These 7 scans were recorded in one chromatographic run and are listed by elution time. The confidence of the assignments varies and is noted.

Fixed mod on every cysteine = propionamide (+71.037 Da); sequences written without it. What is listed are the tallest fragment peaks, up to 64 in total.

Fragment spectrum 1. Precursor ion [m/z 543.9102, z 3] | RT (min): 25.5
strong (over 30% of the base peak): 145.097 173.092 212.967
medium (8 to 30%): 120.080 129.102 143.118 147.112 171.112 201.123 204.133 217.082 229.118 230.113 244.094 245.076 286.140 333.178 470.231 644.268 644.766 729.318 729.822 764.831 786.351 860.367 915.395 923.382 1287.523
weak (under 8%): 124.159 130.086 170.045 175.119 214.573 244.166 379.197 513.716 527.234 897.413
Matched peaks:
- 145.097: a2
- 173.092: b2
- 143.118: internal GI-CO
- 129.102: y1-H2O
- 201.123: internal ID-CO
- 230.113: b3
- 470.231: y4
- 204.133: y2
- 729.822: y12++ 13C
- 915.395: y7
- 786.351: y6
- 245.076: internal DE
- 333.178: y3
- 644.766: y10++ 13C
- 147.112: y1
- 286.140: internal GID
- 729.318: y12++
- 229.118: internal ID
- 171.112: internal GI
- 244.094: internal EN
- 217.082: internal DE-CO
- 644.268: y10++
- 1287.523: y10
- 764.831: y13++
- 130.086: y1-NH3
- 513.716: y8-NH3++
Call: TAGIDEQENW[Oxidation]HEGK (0.70); alternatively anything else (0.30)

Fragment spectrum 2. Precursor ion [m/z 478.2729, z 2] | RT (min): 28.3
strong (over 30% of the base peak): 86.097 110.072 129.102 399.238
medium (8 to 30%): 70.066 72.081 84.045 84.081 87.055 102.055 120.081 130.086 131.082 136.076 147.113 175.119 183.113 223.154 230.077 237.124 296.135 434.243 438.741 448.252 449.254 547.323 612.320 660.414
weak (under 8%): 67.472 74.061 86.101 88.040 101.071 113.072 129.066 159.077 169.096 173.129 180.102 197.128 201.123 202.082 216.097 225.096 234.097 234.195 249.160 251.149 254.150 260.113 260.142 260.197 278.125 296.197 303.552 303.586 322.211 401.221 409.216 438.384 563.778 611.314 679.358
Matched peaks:
- 86.097: imm L/I
- 399.238: y6++
- 110.072: imm H
- 129.102: y1-H2O
- 84.081: imm K-NH3
- 147.113: y1
- 660.414: y5
- 547.323: y4
- 296.135: b3
- 130.086: y1-NH3
- 131.082: a2
- 434.243: y3
- 223.154: internal HI-CO
- 251.149: internal HI
- 260.197: y2
- 74.061: imm T
- 409.216: b4
- 278.125: b3-H2O
- 159.077: b2
- 401.221: internal ILC
Call: GTHILCIK (0.99)

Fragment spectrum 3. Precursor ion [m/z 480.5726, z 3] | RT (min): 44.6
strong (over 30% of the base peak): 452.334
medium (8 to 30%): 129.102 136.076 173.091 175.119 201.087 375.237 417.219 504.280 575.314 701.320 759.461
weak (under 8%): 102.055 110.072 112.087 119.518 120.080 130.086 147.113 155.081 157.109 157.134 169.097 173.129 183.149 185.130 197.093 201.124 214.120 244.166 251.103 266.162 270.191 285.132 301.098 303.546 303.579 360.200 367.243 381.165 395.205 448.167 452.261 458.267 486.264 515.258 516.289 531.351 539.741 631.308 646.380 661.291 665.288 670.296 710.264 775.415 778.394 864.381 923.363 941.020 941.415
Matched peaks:
- 136.076: imm Y
- 504.280: y4
- 575.314: y5
- 701.320: b6
- 175.119: y1
- 375.237: y3
- 102.055: imm E
- 270.191: y2-H2O
- 157.109: y1-H2O
- 112.087: imm R-NH3
- 486.264: y4-H2O
- 864.381: b7
- 515.258: b4
Call: KWEAADYAESLR selected as M+1 (0.85); alternatively KWEAEGYAESLR selected as M+1 (0.10)
The evidence is split between these peptides.

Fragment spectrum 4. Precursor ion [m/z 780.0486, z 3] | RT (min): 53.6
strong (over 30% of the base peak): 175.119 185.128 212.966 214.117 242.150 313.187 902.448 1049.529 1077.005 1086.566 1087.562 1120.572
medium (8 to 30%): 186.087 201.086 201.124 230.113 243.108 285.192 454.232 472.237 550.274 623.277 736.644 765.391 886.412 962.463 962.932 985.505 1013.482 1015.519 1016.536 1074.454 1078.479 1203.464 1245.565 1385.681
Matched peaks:
- 1120.572: y11
- 185.128: b2
- 1049.529: y10
- 242.150: b3
- 1077.005: y20++
- 313.187: b4
- 175.119: y1
- 765.391: y6
- 1385.681: y13
- 243.108: internal AGGG
- 962.463: y17++
- 230.113: internal GAT
- 285.192: a4
- 186.087: internal AGG
Call: LAGATYM[Oxidation]DIHQAGGGINFTVER selected as M+1 (0.90)

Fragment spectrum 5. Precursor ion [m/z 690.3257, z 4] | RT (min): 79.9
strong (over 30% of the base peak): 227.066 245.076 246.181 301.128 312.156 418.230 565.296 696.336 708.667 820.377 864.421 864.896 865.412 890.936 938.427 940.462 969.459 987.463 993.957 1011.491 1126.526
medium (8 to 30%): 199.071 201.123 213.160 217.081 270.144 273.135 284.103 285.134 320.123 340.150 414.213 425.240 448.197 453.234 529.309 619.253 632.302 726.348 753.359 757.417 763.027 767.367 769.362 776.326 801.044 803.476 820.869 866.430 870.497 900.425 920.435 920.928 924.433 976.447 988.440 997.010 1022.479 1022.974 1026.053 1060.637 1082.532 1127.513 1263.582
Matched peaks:
- 246.181: y2
- 864.421: y8
- 565.296: y5
- 301.128: internal YH
- 696.336: y6
- 938.427: b16-H2O++
- 987.463: b8-H2O
- 993.957: y18++
- 1126.526: y10
- 864.896: b15-H2O++
- 245.076: b2
- 820.377: y15++
- 708.667: y19+++
- 227.066: b2-H2O
- 418.230: y4
- 1011.491: y9
- 1022.974: b18-H2O++ 13C
- 414.213: internal LYH
- 320.123: internal FGD
- 632.302: y11++
- 900.425: b7-H2O
- 753.359: b6-H2O
- 201.123: internal SL
- 920.435: y17++
- 767.367: y7
- 453.234: b4-H2O
- 217.081: a2
- 619.253: internal PAMFGD
- 285.134: internal HF
- 340.150: b3-H2O
- 1263.582: y11
- 273.135: internal YH-CO
- 726.348: y13++
- 1022.479: b18-H2O++
- 448.197: internal YHF
- 763.027: y20+++
Call: EDILYHFSLSTSTHDFPAMFGDVK selected as M+1 (0.99)

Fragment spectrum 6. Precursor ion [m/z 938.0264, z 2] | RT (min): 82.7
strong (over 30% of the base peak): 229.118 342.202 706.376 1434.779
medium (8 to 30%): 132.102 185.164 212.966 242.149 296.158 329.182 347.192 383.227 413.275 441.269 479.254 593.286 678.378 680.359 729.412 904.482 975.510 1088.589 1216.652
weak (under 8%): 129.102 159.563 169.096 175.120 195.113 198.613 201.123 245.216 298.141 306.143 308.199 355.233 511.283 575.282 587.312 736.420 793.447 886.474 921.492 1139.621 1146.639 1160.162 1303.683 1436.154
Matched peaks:
- 342.202: b3
- 229.118: b2
- 1434.779: y14
- 441.269: b4
- 729.412: y7
- 329.182: y3-H2O
- 413.275: a4
- 296.158: internal PPT
- 347.192: y3
- 383.227: internal IPTA
- 132.102: y1
- 242.149: internal IQ
- 201.123: a2
- 511.283: internal PTAIQ
- 736.420: b7
- 1139.621: y11
- 1146.639: b11
- 298.141: internal PAE
- 169.096: internal PA
- 195.113: internal PP
Call: VELVPPTPAEIPTAIQSL (0.90)

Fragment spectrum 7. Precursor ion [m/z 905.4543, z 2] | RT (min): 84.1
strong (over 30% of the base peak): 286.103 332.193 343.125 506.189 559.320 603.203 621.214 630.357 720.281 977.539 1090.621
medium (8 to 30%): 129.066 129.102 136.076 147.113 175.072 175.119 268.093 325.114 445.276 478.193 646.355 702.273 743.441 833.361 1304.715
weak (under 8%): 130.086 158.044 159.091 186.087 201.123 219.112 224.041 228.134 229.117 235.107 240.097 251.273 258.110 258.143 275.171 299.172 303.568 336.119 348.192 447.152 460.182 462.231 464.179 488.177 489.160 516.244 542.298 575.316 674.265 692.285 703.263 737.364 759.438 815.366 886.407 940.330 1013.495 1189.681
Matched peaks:
- 343.125: b3
- 621.214: b5
- 977.539: y9
- 286.103: b2
- 506.189: b4
- 1090.621: y10
- 603.203: b5-H2O
- 720.281: b6
- 630.357: y6
- 332.193: y3
- 559.320: y5
- 743.441: y7
- 136.076: imm Y
- 445.276: y4
- 325.114: b3-H2O
- 833.361: b7
- 268.093: b2-H2O
- 1304.715: y12
- 129.102: y1-H2O
- 147.113: y1
- 478.193: a4
- 702.273: b6-H2O
- 258.110: a2
- 258.143: y2-NH3
- 464.179: internal QGYD
- 1189.681: y11
- 228.134: internal NI
- 299.172: internal LAN
- 130.086: y1-NH3
- 348.192: internal IAY
- 336.119: internal GYD
- 462.231: internal YLAN
- 186.087: internal QG
- 488.177: b4-H2O
- 275.171: y2
- 542.298: y5-NH3
- 158.044: b1
- 703.263: b6-NH3
- 235.107: internal AY
- 692.285: a6
- 489.160: b4-NH3
Call: [Formyl]-EQGYDVIAYLANIGQK (0.90)

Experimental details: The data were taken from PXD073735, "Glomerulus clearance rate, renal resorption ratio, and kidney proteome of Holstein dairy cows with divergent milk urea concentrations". Source organism: Bos taurus. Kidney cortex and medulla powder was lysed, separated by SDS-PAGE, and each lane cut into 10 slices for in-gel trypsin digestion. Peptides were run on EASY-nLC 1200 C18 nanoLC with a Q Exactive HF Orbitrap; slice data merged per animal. The sample: strain: German Holstein; material: kidney cortex and medulla; medium: total mixed ration, 15% crude protein. enzyme=trypsin. Measured on Q Exactive HF.